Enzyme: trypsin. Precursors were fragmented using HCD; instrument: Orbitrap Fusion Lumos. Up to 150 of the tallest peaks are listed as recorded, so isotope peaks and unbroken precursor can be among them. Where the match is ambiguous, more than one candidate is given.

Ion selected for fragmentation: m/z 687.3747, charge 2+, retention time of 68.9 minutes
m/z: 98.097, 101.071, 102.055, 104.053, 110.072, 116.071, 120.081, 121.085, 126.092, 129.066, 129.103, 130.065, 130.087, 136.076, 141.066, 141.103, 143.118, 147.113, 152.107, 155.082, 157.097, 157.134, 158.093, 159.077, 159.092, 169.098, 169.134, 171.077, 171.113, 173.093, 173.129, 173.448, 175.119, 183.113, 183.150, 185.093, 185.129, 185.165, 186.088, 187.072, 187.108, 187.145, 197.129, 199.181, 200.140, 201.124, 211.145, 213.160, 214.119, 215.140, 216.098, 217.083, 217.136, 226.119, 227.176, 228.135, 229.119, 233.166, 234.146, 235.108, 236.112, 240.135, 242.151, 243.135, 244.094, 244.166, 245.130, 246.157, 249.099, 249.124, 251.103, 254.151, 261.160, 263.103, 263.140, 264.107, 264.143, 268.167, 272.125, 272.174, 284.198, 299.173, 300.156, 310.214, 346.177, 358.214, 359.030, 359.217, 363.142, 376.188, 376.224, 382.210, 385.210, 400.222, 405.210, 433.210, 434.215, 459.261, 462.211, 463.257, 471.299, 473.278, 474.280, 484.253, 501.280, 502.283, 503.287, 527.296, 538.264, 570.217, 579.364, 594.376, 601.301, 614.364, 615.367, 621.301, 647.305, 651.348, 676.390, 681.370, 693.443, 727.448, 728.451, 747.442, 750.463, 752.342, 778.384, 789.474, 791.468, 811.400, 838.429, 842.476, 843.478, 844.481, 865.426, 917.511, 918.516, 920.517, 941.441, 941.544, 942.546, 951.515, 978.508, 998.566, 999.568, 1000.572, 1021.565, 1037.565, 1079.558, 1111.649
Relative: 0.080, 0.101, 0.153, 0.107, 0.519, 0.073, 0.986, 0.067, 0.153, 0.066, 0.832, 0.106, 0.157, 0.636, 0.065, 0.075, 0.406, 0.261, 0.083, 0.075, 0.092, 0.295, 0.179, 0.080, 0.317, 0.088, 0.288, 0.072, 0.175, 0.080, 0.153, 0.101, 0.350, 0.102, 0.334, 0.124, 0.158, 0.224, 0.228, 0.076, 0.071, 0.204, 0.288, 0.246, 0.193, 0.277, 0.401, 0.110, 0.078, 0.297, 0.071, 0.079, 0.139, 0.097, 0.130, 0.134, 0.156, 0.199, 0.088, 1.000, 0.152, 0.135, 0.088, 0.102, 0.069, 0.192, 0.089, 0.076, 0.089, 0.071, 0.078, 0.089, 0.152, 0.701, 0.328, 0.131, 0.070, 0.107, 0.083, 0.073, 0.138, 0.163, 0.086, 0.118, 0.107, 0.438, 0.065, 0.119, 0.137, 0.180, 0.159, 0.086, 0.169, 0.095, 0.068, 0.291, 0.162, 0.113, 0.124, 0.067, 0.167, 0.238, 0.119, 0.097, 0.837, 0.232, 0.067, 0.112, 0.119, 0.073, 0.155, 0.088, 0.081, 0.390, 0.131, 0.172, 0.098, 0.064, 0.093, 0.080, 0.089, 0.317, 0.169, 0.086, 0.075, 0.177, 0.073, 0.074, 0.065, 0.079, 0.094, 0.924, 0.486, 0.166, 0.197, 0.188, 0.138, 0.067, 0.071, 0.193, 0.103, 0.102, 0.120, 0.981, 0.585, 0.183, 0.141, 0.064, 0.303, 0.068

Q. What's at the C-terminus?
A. R (arginine).

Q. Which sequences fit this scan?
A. DFIGVDIIPTGAR
P(correct): 99%
Other possibilities: n/a

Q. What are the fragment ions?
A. imm. F = 120.081; imm. F isotope = 121.085; y1-NH3 = 158.093; y1 = 175.119; a2 = 235.108; a2 isotope = 236.112; y2 = 246.157; b2 = 263.103; b2 isotope = 264.107; internal GVD = 272.125; y6-NH3^2 = 299.173; b3 = 376.188; internal IGVD = 385.210; b4 = 433.210; b4 isotope = 434.215; y5-NH3 = 484.253; y5 = 501.280; y5 isotope = 502.283; y5 2nd isotope = 503.287; y6 = 614.364; y6 isotope = 615.367; b6 = 647.305; y7 = 727.448; y7 isotope = 728.451; y8 = 842.476; y8 isotope = 843.478; y8 2nd isotope = 844.481; y9 = 941.544; y9 isotope = 942.546; y10 = 998.566; y10 isotope = 999.568; y10 2nd isotope = 1000.572; y11 = 1111.649
Another precursor seems to contribute: AGRPVLVGTTSVEISELLSK/3 at m/z 686.06, with b2 = 129.066; y1 = 147.113; y2 = 234.146; b6 = 594.376; y6 = 676.390; b7 = 693.443; b8 = 750.463; y7 = 789.474; y8 = 918.516